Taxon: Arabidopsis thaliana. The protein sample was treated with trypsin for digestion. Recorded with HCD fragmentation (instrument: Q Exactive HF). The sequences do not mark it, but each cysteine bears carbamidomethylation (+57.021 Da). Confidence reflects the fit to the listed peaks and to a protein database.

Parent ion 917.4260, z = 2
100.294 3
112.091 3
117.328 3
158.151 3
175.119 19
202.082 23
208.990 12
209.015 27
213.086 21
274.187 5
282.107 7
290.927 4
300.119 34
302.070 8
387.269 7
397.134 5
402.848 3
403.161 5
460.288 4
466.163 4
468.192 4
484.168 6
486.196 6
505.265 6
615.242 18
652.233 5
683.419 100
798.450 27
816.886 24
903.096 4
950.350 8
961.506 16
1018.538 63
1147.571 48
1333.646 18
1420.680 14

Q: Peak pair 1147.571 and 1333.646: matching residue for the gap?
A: Gap of 186.075 observed, consistent with residue mass 186.079 for tryptophan (W).

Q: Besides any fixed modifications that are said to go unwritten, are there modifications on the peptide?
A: No, nothing to report.

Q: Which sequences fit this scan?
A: {"SNPDSWEGYDPAQLVR": "confident"}

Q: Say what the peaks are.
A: 175.119 -> y1 | 274.187 -> y2 | 387.269 -> y3 | 683.419 -> y6 | 798.450 -> y7 | 961.506 -> y8 | 1018.538 -> y9 | 1147.571 -> y10 | 1333.646 -> y11 | 1420.680 -> y12 | 816.886 -> y14++ | 202.082 -> b2 | 282.107 -> b3-NH3 | 397.134 -> b4-NH3 | 484.168 -> b5-NH3 | 213.086 -> int(PD) | 300.119 -> int(PDS) | 403.161 -> int(SWE) | 486.196 -> int(PDSW) | 615.242 -> int(PDSWE)

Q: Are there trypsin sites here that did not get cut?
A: No, none.

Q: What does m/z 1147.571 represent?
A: m/z 1147.571 is identified as y10, representing the last 10 residues (EGYDPAQLVR), charge 1+.

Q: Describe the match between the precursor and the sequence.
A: With a calculated m/z of 917.4237, the error comes to +2.5 ppm.

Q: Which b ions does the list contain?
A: b2.